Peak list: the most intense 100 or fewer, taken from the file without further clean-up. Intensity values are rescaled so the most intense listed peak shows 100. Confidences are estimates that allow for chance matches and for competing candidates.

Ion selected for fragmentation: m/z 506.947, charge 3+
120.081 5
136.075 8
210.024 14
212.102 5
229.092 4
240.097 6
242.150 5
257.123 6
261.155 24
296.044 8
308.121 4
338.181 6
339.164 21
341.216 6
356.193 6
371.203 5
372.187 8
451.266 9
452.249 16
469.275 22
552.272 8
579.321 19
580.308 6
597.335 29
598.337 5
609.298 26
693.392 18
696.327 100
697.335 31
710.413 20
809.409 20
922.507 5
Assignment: QQVLQLLSGYQGGK
Assignment confidence: firm, 99%
PTMs: none
Cleavages seen: 9 of 13
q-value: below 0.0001
Measured neutral mass: 1517.819 Da
Identified fragments:
| m/z | ion |
|---|---|
| 136.075 | imm Y |
| 240.097 | b2-17 |
| 242.150 | internal-LQ |
| 257.123 | b2 |
| 261.155 | y3 |
| 308.121 | internal-SGY |
| 338.181 | b3-18 |
| 339.164 | b3-17 |
| 341.216 | internal-QVL |
| 356.193 | b3 |
| 371.203 | y4-18 |
| 372.187 | y4-17 |
| 451.266 | b4-18 |
| 452.249 | b4-17 |
| 469.275 | b4 |
| 552.272 | y5 |
| 579.321 | b5-18 |
| 580.308 | b5-17 |
| 597.335 | b5 |
| 598.337 | b5 M+1 |
| 609.298 | y6 |
| 693.392 | b6-17 |
| 696.327 | y7 |
| 697.335 | y7 M+1 |
| 710.413 | b6 |
| 809.409 | y8 |
| 922.507 | y9 |

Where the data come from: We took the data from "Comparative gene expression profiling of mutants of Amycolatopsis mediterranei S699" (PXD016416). The sample derives from Amycolatopsis mediterranei S699. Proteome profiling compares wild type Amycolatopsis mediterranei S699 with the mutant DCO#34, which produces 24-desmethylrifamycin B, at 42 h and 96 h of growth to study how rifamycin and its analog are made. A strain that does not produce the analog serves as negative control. Sample conditions: material: cells. The protein sample was treated with trypsin for digestion. The spectra were recorded on Q Exactive.